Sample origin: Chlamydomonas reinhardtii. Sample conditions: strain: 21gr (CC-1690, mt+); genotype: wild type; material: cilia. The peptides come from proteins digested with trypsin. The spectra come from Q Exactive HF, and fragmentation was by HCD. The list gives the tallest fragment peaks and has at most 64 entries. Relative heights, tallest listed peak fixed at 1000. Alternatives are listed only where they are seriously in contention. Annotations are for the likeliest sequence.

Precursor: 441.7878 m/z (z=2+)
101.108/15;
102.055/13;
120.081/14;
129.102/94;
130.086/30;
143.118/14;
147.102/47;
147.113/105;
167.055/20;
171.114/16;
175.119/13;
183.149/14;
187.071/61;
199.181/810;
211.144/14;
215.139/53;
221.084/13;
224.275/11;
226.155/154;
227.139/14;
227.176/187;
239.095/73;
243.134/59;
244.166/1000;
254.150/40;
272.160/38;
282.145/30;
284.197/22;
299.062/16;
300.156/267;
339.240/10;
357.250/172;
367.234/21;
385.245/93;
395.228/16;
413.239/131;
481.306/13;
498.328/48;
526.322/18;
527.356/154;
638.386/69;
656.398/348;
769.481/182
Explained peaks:
  147.11 y1
  244.17 y2
  357.25 y3
  527.36 y5
  656.40 y6
  769.48 y7
  385.25 y7^2
  227.18 b2
  413.24 b4
  526.32 b5
  129.10 y1-H2O
  130.09 y1-NH3
  226.16 y2-H2O
  227.14 y2-NH3
  339.24 y3-H2O
  638.39 y6-H2O
  395.23 b4-H2O
  199.18 a2
  498.33 a5
  143.12 int. GI-CO
  171.11 int. GI
  183.15 int. LP-CO
  187.07 int. EG
  211.14 int. LP
  215.14 int. LE-CO
  243.13 int. LE
  282.15 int. LEG-H2O
  284.20 int. GIL
  300.16 int. LEG
  101.11 immonium K
  102.06 immonium E
Top hit: ILEGILPK [99%]
Chemical formula: C42H75N9O11; Calculated monoisotopic mass: 881.5586 Da; Error: +2.8 ppm; Share of listed intensity explained: 93%; Bond coverage: 7 of 7; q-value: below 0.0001; Order not fixed by the main ion series: none